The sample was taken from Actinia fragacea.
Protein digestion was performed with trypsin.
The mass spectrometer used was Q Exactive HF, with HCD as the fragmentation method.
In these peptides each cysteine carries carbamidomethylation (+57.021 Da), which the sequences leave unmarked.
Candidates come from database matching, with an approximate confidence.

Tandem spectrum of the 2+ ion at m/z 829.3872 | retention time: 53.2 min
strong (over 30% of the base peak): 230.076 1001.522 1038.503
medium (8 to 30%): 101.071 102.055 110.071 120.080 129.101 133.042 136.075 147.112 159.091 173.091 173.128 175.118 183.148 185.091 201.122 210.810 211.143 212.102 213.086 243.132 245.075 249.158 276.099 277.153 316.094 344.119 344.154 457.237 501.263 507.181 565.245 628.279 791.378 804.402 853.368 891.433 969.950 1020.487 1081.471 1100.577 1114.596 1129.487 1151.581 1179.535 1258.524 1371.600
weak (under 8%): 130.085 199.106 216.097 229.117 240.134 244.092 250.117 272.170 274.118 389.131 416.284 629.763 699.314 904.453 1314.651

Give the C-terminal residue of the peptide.
K, lysine.

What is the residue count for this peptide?
Peptide length = 15 residues.

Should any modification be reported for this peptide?
No modification to report.

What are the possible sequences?
- DNNYIFSGSEDGVIK, probability 99%

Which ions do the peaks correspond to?
102.055: E immonium, 120.080: F immonium, 129.101: y1-18, 130.085: y1-17, 136.075: Y immonium, 147.112: y1, 230.076: b2, 344.119: b3, 389.131: internal-GSED, 416.284: y4, 507.181: b4, 804.402: y8, 891.433: y9, 1020.487: y10-18, 1038.503: y10, 1151.581: y11, 1314.651: y12

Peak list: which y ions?
y1, y4, y8, y9, y10, y11 and y12.

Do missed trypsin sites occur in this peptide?
Missed sites: 0.

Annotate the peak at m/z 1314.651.
m/z 1314.651 corresponds to y12, i.e. the last 12 residues (YIFSGSEDGVIK), charge 1+.

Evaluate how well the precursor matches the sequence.
Referenced to the computed m/z of 829.3888, the error is -2.0 ppm.